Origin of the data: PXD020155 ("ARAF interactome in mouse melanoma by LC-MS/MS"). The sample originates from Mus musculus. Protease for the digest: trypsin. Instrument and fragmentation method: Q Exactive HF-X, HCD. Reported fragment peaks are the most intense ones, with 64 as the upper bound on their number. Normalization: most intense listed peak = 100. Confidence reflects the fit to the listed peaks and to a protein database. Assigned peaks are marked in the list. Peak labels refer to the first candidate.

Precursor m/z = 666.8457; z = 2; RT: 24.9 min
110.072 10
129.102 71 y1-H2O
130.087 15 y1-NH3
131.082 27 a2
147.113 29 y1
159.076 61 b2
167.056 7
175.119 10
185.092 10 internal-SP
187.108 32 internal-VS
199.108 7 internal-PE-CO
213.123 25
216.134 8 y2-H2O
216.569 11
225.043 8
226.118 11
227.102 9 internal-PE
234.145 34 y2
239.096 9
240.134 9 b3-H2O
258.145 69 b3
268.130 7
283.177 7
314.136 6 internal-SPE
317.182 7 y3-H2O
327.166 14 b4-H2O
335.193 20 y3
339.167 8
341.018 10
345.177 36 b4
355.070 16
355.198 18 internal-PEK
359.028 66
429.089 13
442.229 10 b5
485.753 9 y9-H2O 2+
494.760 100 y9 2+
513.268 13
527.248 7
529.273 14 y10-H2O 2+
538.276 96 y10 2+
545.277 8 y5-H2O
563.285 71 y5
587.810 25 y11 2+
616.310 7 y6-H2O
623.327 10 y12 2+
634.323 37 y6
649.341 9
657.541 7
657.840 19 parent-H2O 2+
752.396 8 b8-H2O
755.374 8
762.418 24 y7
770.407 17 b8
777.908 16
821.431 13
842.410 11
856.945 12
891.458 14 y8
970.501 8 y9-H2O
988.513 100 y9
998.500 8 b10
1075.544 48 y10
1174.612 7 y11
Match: SAVSPEKAPMTSK (99%)
PTMs: none; Matched intensity: 78%; Bond coverage: 11 of 12; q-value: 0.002; Specificity: one end was not made by the enzyme